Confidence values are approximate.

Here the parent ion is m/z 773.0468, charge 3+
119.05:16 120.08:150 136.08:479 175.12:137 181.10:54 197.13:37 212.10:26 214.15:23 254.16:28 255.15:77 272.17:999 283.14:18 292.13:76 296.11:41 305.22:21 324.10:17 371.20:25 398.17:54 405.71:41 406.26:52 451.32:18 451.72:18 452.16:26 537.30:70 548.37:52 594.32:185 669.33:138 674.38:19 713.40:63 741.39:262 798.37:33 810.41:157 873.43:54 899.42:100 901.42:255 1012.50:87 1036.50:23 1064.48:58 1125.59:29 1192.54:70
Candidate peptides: {"[+304.2071]-TMGFC[+57.0215]YQILTEPNADPR": "99%"}
Modified residues: a TMTpro tag on the N-terminus and carbamidomethylation on C5
Chemical formula: C95[13C]7H158N24[15N]2O31S2
Share of listed intensity explained: 89%
Bond coverage: 13 of 16
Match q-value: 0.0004
From protein: Importin-7 (IPO7, O95373)
Species: Homo sapiens
Stretches of unproven order: P12-D15
Assignments:
* 272.17 = y2
* 136.08 = Y immonium
* 741.39 = b4
* 901.42 = b5
* 594.32 = b3
* 120.08 = F immonium
* 669.33 = y6
* 175.12 = y1
* 899.42 = y8
* 1012.50 = y9
* 255.15 = y2-NH3
* 292.13 = internal YQ
* 1192.54 = b7
* 537.30 = b2
* 713.40 = a4
* 1064.48 = b6
* 398.17 = internal PNAD
* 873.43 = a5
* 406.26 = b1
* 296.11 = internal C[+57.0215]Y-CO
* 798.37 = y7
* 1125.59 = y10
* 254.16 = y2-H2O
* 452.16 = internal C[+57.0215]YQ
* 212.10 = internal PN
* 1036.50 = a6
* 305.22 = tag ion
* 283.14 = internal PNA
* 324.10 = internal C[+57.0215]Y

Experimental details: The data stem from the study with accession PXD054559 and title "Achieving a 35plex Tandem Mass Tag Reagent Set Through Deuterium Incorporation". In terms of species, the sample is from Homo sapiens. Conditions of this sample: material: cells. The protein sample was treated with trypsin for digestion. The technique used to fragment the peptides was HCD.